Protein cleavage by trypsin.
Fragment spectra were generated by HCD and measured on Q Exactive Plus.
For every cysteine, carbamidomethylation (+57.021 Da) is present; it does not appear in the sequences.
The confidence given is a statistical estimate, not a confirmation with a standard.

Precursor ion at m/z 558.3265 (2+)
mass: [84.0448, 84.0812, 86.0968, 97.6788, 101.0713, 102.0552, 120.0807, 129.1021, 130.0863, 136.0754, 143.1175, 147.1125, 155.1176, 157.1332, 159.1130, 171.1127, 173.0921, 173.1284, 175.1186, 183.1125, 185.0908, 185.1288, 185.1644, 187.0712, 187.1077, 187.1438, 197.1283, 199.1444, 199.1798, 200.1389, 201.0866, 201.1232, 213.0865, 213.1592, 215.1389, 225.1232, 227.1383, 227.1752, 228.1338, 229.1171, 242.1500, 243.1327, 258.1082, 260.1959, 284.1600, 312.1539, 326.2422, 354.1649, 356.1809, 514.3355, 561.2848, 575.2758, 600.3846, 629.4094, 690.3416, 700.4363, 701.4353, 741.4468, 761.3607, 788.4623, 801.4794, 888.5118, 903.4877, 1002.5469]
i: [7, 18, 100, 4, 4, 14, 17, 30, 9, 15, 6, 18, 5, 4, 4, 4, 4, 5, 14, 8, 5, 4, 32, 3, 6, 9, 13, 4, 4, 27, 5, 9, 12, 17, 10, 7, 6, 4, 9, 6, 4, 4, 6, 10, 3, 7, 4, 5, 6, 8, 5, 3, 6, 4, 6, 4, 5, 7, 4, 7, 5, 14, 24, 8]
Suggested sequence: IVDSTGALALR [0.75]; alternatively LVIPFEELR [0.20]
More than one sequence is compatible with the scan.
Matched peaks for the first candidate: 86.0968: immonium L/I, 175.1186: y1, 185.1644: a2, 213.1592: b2, 242.1500: int. GAL, 600.3846: y6, 701.4353: y7, 788.4623: y8, 903.4877: y9, 1002.5469: y10